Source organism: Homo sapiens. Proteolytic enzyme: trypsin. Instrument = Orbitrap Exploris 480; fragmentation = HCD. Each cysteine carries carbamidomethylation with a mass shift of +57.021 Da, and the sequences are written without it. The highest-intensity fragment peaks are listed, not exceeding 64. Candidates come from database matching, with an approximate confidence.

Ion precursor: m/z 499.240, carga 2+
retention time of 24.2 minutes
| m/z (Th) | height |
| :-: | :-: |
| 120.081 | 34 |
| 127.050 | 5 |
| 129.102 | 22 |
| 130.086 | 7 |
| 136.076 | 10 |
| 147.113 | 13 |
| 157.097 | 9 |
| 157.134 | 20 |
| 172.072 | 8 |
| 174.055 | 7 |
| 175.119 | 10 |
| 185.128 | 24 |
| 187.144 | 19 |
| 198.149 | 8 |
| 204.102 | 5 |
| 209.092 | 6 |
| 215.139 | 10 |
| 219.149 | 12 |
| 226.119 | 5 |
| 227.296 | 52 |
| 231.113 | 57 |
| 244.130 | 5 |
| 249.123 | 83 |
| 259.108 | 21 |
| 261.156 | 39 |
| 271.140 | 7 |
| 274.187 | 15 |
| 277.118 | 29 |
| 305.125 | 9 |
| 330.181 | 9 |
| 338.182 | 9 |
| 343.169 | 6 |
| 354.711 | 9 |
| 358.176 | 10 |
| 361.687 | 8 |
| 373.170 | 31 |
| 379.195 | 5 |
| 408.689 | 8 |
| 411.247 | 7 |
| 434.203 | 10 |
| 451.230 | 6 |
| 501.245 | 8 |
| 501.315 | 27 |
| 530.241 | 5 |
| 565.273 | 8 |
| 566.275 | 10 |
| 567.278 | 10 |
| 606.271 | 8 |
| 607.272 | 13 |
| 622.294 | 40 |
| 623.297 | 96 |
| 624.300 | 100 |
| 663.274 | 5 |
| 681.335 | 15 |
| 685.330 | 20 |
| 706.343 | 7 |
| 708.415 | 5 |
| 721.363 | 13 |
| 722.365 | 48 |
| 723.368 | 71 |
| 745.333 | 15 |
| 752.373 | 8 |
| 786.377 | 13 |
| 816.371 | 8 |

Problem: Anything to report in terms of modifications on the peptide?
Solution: Yes, it is modified: oxidation to kynurenine on W6.

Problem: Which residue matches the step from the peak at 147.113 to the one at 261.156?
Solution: Here the gap is 114.043, a match for asparagine (N) with its residue mass of 114.043.

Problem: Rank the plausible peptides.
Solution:
1) EFVGNW[Trp->Kynurenin]NK (0.90)

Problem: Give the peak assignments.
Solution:
imm F	120.081
y1-H2O	129.102
y1-NH3	130.086
y1	147.113
y2-NH3	244.130
a2	249.123
b2-H2O	259.108
y2	261.156
int VGN	271.140
b2	277.118
b3-H2O	358.176
y3-NH3	434.203
y3	451.230
y4	565.273
y5	622.294
y6	721.363